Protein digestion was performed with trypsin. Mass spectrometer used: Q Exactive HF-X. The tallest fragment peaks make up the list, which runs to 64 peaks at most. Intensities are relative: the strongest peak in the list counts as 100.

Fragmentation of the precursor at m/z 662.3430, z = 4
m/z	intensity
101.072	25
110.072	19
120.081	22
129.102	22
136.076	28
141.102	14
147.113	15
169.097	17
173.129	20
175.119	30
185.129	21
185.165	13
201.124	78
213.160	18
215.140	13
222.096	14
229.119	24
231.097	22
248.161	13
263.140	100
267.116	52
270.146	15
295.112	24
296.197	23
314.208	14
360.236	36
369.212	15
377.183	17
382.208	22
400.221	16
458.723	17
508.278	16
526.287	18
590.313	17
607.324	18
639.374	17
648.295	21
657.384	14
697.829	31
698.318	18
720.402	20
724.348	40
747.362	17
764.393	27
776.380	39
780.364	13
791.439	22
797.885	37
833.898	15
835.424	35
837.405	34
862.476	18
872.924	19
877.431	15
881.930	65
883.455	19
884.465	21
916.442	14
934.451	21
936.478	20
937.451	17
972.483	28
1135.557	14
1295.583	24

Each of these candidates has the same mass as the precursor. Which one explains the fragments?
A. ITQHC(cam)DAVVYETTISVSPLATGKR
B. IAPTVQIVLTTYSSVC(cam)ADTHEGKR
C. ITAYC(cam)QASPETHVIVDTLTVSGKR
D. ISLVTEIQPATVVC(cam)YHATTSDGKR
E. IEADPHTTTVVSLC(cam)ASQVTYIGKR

Option D. Series b and y, matched ions: 4 for A, 3 for B, 3 for C, 14 for D and 4 for E.

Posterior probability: 99%
Interpreted peaks: 101.072 imm Q, 110.072 imm H, 136.076 imm Y, 173.129 a2, 175.119 y1, 201.124 b2, 270.146 int. PAT, 296.197 b3-H2O, 314.208 b3, 360.236 y3, 369.212 int. PATV, 648.295 y11++, 697.829 y12++, 747.362 y13++, 764.393 y7, 797.885 y14++, 835.424 y8, 872.924 y16-H2O++, 881.930 y16++, 937.451 y17-NH3++, 972.483 y9, 1135.557 y10, 1295.583 y11